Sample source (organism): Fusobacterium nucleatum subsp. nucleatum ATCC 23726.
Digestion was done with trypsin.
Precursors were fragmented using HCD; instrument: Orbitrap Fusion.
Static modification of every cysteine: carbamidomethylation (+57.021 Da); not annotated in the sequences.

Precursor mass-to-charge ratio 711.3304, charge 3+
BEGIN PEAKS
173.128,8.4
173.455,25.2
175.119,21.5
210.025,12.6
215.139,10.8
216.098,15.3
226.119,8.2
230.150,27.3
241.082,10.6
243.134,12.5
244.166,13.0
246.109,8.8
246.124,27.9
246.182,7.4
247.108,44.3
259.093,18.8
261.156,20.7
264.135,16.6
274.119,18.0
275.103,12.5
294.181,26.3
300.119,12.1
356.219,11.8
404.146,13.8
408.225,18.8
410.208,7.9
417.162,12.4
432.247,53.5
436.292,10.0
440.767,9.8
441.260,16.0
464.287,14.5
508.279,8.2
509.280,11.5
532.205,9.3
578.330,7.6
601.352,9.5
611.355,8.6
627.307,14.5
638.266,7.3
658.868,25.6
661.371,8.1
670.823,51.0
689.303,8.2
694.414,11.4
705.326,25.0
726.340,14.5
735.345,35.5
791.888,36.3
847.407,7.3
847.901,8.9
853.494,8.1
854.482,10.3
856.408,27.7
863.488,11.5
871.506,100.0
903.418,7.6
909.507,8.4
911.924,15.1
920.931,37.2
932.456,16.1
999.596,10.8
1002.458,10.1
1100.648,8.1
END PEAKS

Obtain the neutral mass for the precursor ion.
Result 2130.969 Da; calc: (m/z − 1.00728) × 3.

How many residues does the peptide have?
Peptide length = 17 residues.

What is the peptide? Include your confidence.
QYEELESSMGDKEQFRR, almost certain

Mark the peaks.
y6(2+) 432.247 | y11(2+) 670.823 | y15(2+) 920.931 | y13(2+) 791.888 | y12(2+) 735.345 | y14(2+) 856.408 | precursor-18(3+) 705.326 | y1 175.119 | b2-18 274.119 | a2 264.135 | y15-18(2+) 911.924 | y10(2+) 627.307 | y12-18(2+) 726.340 | b3-17 404.146 | b2-17 275.103 | y6 863.488 | y16(2+) 1002.458 | b4-18 532.205 | y14-17(2+) 847.901 | y14-18(2+) 847.407

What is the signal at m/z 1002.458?
The signal at m/z 1002.458 corresponds to y16(2+), namely the last 16 residues (YEELESSMGDKEQFRR), charge 2+.

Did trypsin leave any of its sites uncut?
The count is 2, after K12 and R16.